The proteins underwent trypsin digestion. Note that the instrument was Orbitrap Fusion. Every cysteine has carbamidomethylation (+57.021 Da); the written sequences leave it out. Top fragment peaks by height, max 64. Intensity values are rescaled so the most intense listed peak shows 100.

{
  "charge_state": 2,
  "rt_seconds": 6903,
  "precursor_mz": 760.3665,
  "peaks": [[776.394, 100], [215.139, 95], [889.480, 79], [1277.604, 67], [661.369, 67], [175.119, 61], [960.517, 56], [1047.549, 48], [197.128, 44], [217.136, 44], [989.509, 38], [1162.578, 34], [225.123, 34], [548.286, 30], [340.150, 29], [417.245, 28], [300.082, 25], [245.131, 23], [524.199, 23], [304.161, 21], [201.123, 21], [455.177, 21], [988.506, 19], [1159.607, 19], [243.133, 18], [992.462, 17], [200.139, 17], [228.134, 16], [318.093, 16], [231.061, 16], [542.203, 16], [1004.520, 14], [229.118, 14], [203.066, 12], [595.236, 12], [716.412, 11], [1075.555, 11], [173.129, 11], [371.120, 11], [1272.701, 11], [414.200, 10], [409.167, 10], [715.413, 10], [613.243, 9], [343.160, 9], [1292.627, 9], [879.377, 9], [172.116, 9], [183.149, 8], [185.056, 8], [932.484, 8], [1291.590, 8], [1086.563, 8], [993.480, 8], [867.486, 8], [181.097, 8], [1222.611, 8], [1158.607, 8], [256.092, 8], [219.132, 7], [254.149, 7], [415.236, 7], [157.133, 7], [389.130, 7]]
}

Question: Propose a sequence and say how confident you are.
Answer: ELDDSAIDLMLER - 0.99

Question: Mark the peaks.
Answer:
  175.119 y1
  185.056 internal-DS-H2O
  201.123 internal-LD-CO
  203.066 internal-DS
  215.139 a2
  217.136 internal-LM-CO
  225.123 b2-H2O
  229.118 internal-LD
  231.061 internal-DD
  243.133 b2
  245.131 internal-LM
  300.082 internal-DDS-H2O
  304.161 y2
  318.093 internal-DDS
  340.150 b3-H2O
  389.130 internal-DDSA
  417.245 y3
  455.177 b4-H2O
  542.203 b5-H2O
  548.286 y4
  613.243 b6-H2O
  661.369 y5
  776.394 y6
  889.480 y7
  960.517 y8
  1047.549 y9
  1162.578 y10
  1277.604 y11

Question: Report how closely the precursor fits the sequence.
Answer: Calc. m/z 760.3691, error -3.4 ppm.

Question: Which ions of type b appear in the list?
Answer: b2.

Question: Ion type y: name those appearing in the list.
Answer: y1, y2, y3, y4, y5, y6, y7, y8, y9, y10 and y11.